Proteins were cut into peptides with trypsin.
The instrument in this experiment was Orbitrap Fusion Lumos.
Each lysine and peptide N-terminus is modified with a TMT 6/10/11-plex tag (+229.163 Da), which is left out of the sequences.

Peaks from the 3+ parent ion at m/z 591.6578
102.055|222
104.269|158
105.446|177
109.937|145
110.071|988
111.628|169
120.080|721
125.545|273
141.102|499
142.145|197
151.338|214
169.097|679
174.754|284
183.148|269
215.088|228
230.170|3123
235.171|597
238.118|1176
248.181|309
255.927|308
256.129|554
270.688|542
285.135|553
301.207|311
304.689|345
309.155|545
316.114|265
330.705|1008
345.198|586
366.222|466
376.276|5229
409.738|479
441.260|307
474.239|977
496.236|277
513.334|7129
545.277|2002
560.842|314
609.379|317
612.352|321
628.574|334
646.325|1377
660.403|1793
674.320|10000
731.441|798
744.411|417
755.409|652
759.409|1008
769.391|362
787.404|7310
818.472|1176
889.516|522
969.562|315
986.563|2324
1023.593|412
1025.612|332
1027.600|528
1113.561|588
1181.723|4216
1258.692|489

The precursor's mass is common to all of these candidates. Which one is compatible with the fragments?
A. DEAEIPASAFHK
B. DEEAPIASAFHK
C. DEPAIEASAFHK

A = DEAEIPASAFHK. Matching b and y ions: 16 for A, 13 for B and 13 for C.

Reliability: almost certain, 99%
Assigned peaks: 376.276 (y1) | 513.334 (y2) | 660.403 (y3) | 330.705 (y3(2+)) | 731.441 (y4) | 366.222 (y4(2+)) | 818.472 (y5) | 409.738 (y5(2+)) | 889.516 (y6) | 986.563 (y7) | 345.198 (b1) | 474.239 (b2) | 545.277 (b3) | 674.320 (b4) | 787.404 (b5) | 1113.561 (b9) | 769.391 (b5-H2O) | 646.325 (a4) | 759.409 (a5) | 141.102 (int(PA-CO)) | 169.097 (int(PA)) | 238.118 (int(PAS-H2O)) | 256.129 (int(PAS)) | 285.135 (int(FH)) | 102.055 (imm E) | 110.071 (imm H) | 120.080 (imm F) | 230.170 (cleaved tag)